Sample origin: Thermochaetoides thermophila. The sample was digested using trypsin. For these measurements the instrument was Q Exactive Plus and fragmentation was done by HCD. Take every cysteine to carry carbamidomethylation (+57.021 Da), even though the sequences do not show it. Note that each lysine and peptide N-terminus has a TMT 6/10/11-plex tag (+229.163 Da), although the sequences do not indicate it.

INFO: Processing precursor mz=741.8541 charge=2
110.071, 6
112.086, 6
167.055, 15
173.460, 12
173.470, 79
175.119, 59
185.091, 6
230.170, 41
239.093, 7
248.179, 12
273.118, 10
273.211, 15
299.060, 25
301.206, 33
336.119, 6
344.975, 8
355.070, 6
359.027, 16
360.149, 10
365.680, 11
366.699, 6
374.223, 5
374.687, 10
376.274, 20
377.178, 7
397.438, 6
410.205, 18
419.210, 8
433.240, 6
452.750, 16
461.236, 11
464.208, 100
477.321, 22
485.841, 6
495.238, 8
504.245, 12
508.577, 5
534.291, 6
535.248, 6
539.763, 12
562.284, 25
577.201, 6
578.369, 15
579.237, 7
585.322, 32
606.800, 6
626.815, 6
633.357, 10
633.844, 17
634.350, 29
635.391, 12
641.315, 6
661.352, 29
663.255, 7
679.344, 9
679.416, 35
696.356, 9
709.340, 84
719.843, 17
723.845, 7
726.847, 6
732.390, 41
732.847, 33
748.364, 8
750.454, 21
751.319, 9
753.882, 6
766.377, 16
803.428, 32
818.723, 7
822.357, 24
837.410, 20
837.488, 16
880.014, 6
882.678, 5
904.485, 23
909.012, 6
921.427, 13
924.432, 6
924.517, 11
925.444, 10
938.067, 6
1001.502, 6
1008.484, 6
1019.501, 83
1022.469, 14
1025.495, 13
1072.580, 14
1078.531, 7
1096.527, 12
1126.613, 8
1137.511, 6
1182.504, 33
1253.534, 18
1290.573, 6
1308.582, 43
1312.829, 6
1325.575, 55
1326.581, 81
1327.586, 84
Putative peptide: ACTVAATDSSDR, 0.99
Modifications: only the fixed ones; Elemental formula: C55[13C]4H100N17[15N]O24S; Theoretical neutral mass: 1481.6983 Da; Explained intensity: 38%; Bond coverage: 10 of 11; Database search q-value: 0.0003; Neutral mass: 1481.694 Da
Peak annotations: 464.21 -> y4, 1019.50 -> b8, 175.12 -> y1, 1308.58 -> b11, 732.39 -> b5, 230.17 -> cleaved tag, 301.21 -> b1, 1182.50 -> y11, 732.85 -> p-18^2, 803.43 -> b6, 661.35 -> b4, 562.28 -> b3, 822.36 -> y8, 273.21 -> a1, 1022.47 -> y10, 921.43 -> y9, 461.24 -> b2, 360.15 -> y3-17, 633.36 -> a4, 273.12 -> y2-17, 751.32 -> y7, 579.24 -> y5, 663.26 -> y6-17, 377.18 -> y3, 433.24 -> a2, 534.29 -> a3, 112.09 -> imm. R-17, 1290.57 -> b11-18